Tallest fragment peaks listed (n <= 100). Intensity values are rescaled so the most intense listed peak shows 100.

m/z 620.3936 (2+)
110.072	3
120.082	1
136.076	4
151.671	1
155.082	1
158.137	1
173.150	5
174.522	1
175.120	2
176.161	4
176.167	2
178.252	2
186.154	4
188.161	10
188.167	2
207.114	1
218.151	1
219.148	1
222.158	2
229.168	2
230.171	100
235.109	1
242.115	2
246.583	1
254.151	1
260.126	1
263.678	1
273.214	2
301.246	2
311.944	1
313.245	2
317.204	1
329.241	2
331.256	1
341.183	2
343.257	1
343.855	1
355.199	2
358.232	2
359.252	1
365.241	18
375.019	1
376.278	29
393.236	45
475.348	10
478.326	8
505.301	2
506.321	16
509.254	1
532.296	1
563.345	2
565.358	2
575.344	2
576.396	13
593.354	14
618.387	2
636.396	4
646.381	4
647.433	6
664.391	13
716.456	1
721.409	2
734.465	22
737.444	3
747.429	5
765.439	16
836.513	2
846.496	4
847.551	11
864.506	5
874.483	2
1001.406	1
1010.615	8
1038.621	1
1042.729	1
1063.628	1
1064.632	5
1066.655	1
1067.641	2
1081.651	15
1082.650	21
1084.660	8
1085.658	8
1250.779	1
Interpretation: [TMT6plex]-YISATVK[TMT6plex]
Probability: 99%
Other contenders: none
PTMs: a TMT 6/10/11-plex tag on the N-terminus and a TMT 6/10/11-plex tag on K7
Theoretical neutral mass: 1238.7640 Da
Protein: Major facilitator superfamily MFS_1 (Dhaf_1579, B8FPA4)
Neutral mass: 1238.773 Da
Residues the ladder does not order: none
Fragment assignments: 376.278 y1, 475.348 y2, 576.396 y3, 647.433 y4, 734.465 y5, 847.551 y6, 393.236 b1, 506.321 b2, 593.354 b3, 664.391 b4, 765.439 b5, 864.506 b6, 359.252 y1-NH3, 716.456 y5-H2O, 575.344 b3-H2O, 646.381 b4-H2O, 747.429 b5-H2O, 846.496 b6-H2O, 365.241 a1, 478.326 a2, 565.358 a3, 636.396 a4, 737.444 a5, 836.513 a6, 242.115 SAT-H2O internal, 260.126 SAT internal, 136.076 immonium Y, 230.171 whole tag

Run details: Origin (species): Desulfitobacterium hafniense DCB-2. Recorded for this sample: strain: DCB-2; material: cells; extract: OFF-Gel peptide fraction; fraction: 12. Protease: trypsin. The fragmentation method was HCD, and the measurements were made on Orbitrap Fusion Lumos.